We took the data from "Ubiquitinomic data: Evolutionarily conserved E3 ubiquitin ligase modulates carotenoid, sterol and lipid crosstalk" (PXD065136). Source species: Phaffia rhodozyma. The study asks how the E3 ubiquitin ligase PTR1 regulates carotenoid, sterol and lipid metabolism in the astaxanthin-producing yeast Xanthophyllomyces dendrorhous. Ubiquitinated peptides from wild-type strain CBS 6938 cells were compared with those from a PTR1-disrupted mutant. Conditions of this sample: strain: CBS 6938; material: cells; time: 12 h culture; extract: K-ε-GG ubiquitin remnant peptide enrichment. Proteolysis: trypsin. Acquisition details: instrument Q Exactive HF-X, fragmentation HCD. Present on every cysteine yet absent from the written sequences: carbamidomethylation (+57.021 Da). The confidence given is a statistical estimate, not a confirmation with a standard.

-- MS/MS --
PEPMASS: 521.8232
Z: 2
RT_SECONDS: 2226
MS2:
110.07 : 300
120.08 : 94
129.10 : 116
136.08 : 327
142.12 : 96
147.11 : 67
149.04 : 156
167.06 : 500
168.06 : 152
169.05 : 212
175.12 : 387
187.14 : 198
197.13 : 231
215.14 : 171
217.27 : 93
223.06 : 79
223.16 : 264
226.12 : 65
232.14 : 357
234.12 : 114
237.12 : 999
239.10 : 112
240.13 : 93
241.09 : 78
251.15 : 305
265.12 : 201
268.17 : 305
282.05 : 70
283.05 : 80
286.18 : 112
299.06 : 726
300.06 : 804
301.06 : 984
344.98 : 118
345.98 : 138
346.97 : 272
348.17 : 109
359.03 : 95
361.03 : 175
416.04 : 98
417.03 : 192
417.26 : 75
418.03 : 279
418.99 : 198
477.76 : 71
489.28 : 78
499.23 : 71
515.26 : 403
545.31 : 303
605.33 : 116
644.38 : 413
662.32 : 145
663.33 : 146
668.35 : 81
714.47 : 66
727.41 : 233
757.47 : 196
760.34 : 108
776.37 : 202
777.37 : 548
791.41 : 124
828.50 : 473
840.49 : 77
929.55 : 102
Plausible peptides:
  LTALVQK[GG]R - 0.99
PTMs: a diglycine remnant of ubiquitin on K7; Chemical formula: C45H83N15O13; Calculated mass: 1041.6295 Da; Explained intensity: 20%; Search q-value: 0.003; From protein: 40S ribosomal protein S3 (A0A0F7SFI7); Residues: 73-80; Taxon: Phaffia rhodozyma; Observed mass: 1041.632 Da; Cleavage: one end was not made by the enzyme; Order taken from the database: none
Assignments: {"175.12": "y1", "187.14": "a2", "197.13": "b2-18", "215.14": "b2", "268.17": "b3-18", "286.18": "b3", "417.26": "y2", "545.31": "y3", "644.38": "y4", "757.47": "y5", "828.50": "y6", "929.55": "y7"}